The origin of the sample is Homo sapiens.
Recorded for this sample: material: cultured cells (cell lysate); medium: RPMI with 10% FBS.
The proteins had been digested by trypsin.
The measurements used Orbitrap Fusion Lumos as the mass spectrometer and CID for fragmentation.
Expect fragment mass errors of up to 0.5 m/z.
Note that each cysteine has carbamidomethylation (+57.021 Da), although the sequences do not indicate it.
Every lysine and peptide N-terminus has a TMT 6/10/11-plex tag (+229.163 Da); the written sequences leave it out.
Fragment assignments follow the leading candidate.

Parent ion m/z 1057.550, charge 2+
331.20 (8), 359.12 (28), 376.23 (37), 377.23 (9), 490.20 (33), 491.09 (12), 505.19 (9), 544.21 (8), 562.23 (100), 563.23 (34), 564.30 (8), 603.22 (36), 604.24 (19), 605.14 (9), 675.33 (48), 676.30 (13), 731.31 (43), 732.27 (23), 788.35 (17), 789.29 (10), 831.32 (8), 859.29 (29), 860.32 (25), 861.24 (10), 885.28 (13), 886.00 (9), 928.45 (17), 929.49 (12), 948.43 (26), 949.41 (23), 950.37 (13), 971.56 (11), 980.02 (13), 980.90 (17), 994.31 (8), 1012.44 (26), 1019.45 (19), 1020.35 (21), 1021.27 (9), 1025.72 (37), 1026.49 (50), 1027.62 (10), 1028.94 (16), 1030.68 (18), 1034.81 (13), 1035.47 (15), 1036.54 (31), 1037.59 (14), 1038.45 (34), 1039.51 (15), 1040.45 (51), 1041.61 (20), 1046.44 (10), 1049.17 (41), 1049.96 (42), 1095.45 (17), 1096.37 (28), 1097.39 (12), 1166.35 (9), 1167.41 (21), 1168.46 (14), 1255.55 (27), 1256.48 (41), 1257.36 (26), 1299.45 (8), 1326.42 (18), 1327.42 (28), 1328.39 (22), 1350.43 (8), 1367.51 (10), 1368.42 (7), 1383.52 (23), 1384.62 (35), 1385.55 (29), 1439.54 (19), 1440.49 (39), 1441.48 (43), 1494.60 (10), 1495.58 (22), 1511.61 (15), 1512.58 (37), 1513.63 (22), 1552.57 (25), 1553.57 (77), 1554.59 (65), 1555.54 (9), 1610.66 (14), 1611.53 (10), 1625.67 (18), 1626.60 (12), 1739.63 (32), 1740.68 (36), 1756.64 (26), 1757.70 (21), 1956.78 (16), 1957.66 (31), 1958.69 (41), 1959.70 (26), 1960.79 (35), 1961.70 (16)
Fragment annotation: a1 = 331.20, b1 = 359.12, y1 = 376.23, y1 M+1 = 377.23, b2 = 490.20, b2 M+1 = 491.09, y2 = 505.19, y3-H2O = 544.21, y3 = 562.23, y3 M+1 = 563.23, b3 = 603.22, b3 M+1 = 604.24, y4 = 675.33, y4 M+1 = 676.30, b4 = 731.31, b4 M+1 = 732.27, y5 = 788.35, y5 M+1 = 789.29, a5 = 831.32, b5 = 859.29, y6 = 948.43, b6 = 1019.45, y7 = 1095.45, b7 = 1166.35, y8 = 1255.55, b8 = 1326.42, y9 = 1383.52, b9 = 1439.54, y10-NH3 = 1494.60, y10 = 1511.61, b10 = 1552.57
Putative peptide: EMLQQCFCIIGEK [confident, 99%]
Calculated monoisotopic mass: 2113.0776 Da | Bonds covered: 12 of 12 | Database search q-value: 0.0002